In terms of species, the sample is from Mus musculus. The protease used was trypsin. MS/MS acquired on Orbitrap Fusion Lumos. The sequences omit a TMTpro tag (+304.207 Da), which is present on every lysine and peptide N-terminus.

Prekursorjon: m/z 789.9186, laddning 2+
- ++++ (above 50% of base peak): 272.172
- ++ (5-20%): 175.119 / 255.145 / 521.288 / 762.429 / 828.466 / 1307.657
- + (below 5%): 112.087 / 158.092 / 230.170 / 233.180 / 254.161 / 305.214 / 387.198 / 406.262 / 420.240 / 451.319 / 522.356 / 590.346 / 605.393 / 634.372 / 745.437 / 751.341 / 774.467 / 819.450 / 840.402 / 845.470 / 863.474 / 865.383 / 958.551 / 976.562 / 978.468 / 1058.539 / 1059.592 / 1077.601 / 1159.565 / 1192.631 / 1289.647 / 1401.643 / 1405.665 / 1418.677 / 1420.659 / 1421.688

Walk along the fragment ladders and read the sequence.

The precursor m/z of 789.9186 at charge 2+ translates to a neutral mass of 1577.823 Da.

Start at 19.018 (water plus a proton) and follow the y series from the C-terminus:
y1 175.119: +156.101 = R
y2 272.172: +97.053 = P
y3 387.198: +115.026 = D
y 1058.539: +671.341 = a gap, not read here
Going from the last y ion to the whole peptide (MH+): 520.29 = a mass that would fit C + L/I, or D + T, or E + S, after taking off the terminal +304.21

b series, reading in from the N-terminus, initial value a proton (1.007):
b1 406.262: +405.255 = T with the terminal +304.21
b2 521.288: +115.026 = D
b3 634.372: +113.084 = L/I
b4 762.429: +128.057 = Q
b5 863.474: +101.045 = T
b6 976.562: +113.088 = L/I
b7 1077.601: +101.039 = T
b8 1192.631: +115.030 = maybe D
b9 1307.657: +115.026 = D
Remainder from the last b ion to MH+ minus water: 253.16 = a mass that would fit P + R

Partial sequence: TDLQTLT[115.030]DPR. Leu and Ile weigh the same, so both are written L.

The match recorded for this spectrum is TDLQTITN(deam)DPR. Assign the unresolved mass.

The gap of 115.030 is N(deam), calculated 115.027.
Calculated mass 1577.822 Da; observed 1577.823 Da.

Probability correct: 0.99
Fragment assignments:
175.119: y1
272.172: y2
387.198: y3
1058.539: y9
406.262: b1
521.288: b2
634.372: b3
762.429: b4
863.474: b5
976.562: b6
1077.601: b7
1192.631: b8
1307.657: b9
158.092: y1-NH3
254.161: y2-H2O
255.145: y2-NH3
845.470: b5-H2O
958.551: b6-H2O
1059.592: b7-H2O
1289.647: b9-H2O
112.087: imm R-NH3
305.214: whole tag